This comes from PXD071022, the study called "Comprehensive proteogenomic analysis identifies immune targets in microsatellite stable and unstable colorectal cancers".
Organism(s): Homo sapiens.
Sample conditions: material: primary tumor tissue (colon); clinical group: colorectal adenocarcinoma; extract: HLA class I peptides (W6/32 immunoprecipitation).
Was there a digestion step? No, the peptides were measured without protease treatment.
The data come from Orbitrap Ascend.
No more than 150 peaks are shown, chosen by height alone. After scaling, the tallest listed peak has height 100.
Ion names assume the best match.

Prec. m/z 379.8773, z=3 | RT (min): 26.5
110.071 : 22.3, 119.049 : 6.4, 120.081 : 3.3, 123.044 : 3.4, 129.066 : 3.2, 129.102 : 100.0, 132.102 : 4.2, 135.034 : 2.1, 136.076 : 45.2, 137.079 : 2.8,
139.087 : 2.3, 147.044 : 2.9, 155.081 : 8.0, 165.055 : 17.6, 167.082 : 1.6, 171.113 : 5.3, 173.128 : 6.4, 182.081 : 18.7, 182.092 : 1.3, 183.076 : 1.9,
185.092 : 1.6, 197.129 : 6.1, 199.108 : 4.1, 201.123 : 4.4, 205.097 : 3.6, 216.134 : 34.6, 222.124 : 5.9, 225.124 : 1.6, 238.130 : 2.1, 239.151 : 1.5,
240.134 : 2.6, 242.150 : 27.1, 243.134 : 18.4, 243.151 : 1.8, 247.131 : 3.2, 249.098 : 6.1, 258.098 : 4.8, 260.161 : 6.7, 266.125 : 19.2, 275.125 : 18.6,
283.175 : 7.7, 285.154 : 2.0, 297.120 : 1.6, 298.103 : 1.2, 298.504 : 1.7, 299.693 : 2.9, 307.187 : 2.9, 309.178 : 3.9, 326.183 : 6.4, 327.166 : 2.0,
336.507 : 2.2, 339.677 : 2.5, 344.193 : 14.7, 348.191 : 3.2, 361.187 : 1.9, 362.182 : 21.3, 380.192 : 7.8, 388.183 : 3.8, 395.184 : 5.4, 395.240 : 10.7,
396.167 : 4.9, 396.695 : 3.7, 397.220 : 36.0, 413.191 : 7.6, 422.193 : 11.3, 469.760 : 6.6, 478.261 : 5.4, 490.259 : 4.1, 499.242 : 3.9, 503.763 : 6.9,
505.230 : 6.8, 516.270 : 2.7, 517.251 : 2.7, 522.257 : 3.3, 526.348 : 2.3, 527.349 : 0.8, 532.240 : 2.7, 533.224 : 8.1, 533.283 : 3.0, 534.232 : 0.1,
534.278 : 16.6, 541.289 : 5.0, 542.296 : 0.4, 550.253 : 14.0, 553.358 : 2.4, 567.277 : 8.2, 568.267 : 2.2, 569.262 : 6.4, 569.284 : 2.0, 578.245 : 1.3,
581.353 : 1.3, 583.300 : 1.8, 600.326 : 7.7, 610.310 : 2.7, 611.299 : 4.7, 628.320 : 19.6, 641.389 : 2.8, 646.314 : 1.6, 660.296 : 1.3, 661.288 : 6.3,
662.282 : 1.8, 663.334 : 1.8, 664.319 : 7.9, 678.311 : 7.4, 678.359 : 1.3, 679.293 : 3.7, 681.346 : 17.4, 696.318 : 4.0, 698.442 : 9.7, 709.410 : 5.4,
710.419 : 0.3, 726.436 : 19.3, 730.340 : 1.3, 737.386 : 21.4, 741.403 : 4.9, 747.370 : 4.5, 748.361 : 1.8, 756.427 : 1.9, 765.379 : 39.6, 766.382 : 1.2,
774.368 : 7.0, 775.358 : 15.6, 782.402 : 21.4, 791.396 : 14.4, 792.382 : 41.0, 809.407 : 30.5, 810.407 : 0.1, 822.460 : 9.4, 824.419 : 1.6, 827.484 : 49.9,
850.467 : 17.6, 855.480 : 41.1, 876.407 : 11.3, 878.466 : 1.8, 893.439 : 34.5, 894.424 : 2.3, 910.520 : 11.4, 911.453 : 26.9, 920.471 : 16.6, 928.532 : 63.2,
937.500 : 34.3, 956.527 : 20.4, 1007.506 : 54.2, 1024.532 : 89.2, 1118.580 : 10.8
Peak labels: 110.071 -> imm H, 120.081 -> imm F, 132.102 -> y1+, 173.128 -> a2+, 201.123 -> b2+, 242.150 -> y2-H2O+, 243.134 -> y2-NH3+, 243.151 -> y2-H2O+ isotope, 260.161 -> y2+, 326.183 -> internal SKQ-H2O, 344.193 -> internal SKQ, 396.695 -> y6-NH3++, 397.220 -> y3+, 413.191 -> internal QFH, 422.193 -> internal FHH, 503.763 -> b8++, 516.270 -> y4-H2O+, 517.251 -> y4-NH3+, 534.278 -> y4+, 541.289 -> internal KQFH, 542.296 -> internal KQFH isotope, 550.253 -> internal QFHH, 664.319 -> y5-NH3+, 681.346 -> y5+, 741.403 -> b6+, 792.382 -> y6-NH3+, 809.407 -> y6+, 810.407 -> y6+ isotope, 850.467 -> a7+, 878.466 -> b7+, 920.471 -> y7-NH3+, 937.500 -> y7+, 1007.506 -> y8-NH3+, 1024.532 -> y8+
Suggested sequence: ISKQFHHQL
Est. probability: 0.99
Precursor error: +0.9 ppm | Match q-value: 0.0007 | Residues whose order the peaks leave open: none